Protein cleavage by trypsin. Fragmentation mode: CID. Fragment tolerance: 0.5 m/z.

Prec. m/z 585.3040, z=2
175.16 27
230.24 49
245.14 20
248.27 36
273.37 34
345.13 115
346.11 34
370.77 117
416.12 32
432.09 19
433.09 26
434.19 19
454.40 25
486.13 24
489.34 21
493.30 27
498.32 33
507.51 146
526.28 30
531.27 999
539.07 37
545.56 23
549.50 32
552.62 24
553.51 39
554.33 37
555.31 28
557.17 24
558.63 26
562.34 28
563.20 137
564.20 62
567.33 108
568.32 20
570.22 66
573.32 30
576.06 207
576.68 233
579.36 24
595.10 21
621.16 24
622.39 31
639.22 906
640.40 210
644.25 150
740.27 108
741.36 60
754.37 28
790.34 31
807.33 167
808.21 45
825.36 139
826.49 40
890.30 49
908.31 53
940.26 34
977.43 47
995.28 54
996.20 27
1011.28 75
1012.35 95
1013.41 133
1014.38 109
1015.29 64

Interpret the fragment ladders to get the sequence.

Neutral mass 1168.593 Da (precursor m/z 585.3040, 2+).

y series (read from the C-terminus; start 19.018, water plus a proton):
y1 175.16: +156.14 = R
y(n) 526.28: +351.12 = a stretch of undetermined residues
y(n) 639.22: +112.94 = L/I
y(n) 754.37: +115.15 = D
y(n) 825.36: +70.99 = A
From the end of the y ladder to the whole peptide (MH+): 344.24 = D with the terminal +229.16

b ions, from the N-terminus, starting at a proton (1.007):
b1 345.13: +344.12 = D with the terminal +229.16
b2 416.12: +70.99 = A
b3 531.27: +115.15 = D
b4 644.25: +112.98 = L/I
b5 807.33: +163.08 = Y
b6 908.31: +100.98 = T
From the final b ion to the whole peptide (MH+ minus water): 243.28 = a gap that fits D + Q, or E + N, or G + W, or R + S (order open)

Between the cleavages of b 908.31 and y 175.16, by the precursor mass: 87.14 = S

The match is [TMT6plex]-DADLYTSR (calculated mass 1168.593 Da). Caveat: nothing in these steps tells L from I.

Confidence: 0.99
Matched peaks: {"175.16": "y1", "245.14": "y2-17", "345.13": "b1", "416.12": "b2", "526.28": "y4", "531.27": "b3", "576.06": "parent-18^2+", "621.16": "y5-18", "639.22": "y5", "640.40": "y5 isotope", "644.25": "b4", "754.37": "y6", "807.33": "b5", "825.36": "y7", "826.49": "y7 isotope", "890.30": "b6-18", "908.31": "b6", "977.43": "b7-18"}